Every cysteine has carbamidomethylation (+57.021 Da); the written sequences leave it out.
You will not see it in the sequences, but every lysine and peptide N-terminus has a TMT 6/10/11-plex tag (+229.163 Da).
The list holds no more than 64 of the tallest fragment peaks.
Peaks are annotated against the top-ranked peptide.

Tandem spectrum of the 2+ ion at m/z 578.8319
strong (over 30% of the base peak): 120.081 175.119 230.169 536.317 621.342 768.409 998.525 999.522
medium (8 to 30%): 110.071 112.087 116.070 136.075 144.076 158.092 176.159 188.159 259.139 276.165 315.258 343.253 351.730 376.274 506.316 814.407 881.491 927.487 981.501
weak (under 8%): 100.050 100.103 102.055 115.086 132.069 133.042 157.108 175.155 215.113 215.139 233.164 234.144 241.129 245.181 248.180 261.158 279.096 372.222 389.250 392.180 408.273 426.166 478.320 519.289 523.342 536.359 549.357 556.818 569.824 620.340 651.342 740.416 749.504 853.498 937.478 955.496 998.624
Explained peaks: y1 (175.119), y2 (276.165), y3 (389.250), y4 (536.317), y5 (651.342), y6 (814.407), b1 (343.253), b2 (506.316), b3 (621.342), b4 (768.409), b5 (881.491), y1-H2O (157.108), y1-NH3 (158.092), y2-NH3 (259.139), y3-NH3 (372.222), y4-NH3 (519.289), a1 (315.258), a2 (478.320), a4 (740.416), a5 (853.498), precursor-H2O²⁺ (569.824), int. IT (215.139), int. FI-CO (233.164), int. FI (261.158), int. YD (279.096), int. YDF (426.166), imm(R-NH3) (112.087), imm(F) (120.081), imm(Y) (136.075), whole tag (230.169)
Likeliest peptide: LYDFITR
Confidence in the match: almost certain
Alternatives: none
Modifications: only the fixed ones
Chemical formula: C52[13C]4H86N11[15N]O14
Calculated monoisotopic mass: 1155.6491 Da
Intensity explained: 69%
Source protein: DNA topoisomerase (NEMVEDRAFT_v1g182679, A7RW77)
Organism: Nematostella vectensis
Neutral mass: 1155.649 Da
Order not shown by the fragments: none

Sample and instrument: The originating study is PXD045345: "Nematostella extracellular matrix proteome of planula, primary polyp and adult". The biological source of the sample is Nematostella vectensis. Sample conditions: material: decellularized mesoglea (extracellular matrix). The digesting enzyme was trypsin. Recorded on Q Exactive.